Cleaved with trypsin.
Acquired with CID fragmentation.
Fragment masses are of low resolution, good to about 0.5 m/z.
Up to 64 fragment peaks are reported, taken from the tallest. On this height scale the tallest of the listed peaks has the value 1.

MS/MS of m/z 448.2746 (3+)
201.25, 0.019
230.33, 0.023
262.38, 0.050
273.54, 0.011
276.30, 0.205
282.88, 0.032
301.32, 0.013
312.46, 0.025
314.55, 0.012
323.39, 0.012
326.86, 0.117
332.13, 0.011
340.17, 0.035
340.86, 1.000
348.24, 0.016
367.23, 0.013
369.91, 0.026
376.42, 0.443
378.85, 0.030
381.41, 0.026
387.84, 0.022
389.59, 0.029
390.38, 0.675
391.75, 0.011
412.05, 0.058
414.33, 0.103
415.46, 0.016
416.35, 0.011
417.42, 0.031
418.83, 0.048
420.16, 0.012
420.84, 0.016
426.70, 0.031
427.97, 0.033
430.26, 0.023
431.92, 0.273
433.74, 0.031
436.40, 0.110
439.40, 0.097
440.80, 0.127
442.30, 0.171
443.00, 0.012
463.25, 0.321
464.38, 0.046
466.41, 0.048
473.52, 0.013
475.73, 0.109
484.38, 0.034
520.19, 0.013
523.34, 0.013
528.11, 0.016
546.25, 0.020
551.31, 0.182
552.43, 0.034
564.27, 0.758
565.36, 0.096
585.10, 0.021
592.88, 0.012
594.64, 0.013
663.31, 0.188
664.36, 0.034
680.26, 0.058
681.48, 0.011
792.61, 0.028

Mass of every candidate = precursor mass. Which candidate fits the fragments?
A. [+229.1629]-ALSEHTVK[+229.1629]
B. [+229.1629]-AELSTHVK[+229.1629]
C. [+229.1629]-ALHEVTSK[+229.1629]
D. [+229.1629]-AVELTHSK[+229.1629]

Option C: [+229.1629]-ALHEVTSK[+229.1629]. Number of matched b and y ions: 5 for A, 5 for B, 16 for C and 5 for D.

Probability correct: 99%
Peak annotations: 340.86: b4^2+, 564.27: y3, 390.38: b5^2+, 376.42: y1, 463.25: y2, 431.92: b6-H2O^2+, 276.30: b3^2+, 663.31: y4, 551.31: b3, 442.30: precursor-H2O^3+, 440.80: b6^2+, 475.73: b7-H2O^2+ or b7-NH3^2+, 414.33: b2, 565.36: y3 isotope, 680.26: b4, 464.38: y2 isotope, 484.38: b7^2+, 664.36: y4 isotope, 552.43: b3 isotope, 792.61: y5, 546.25: y3-H2O, 415.46: b2 isotope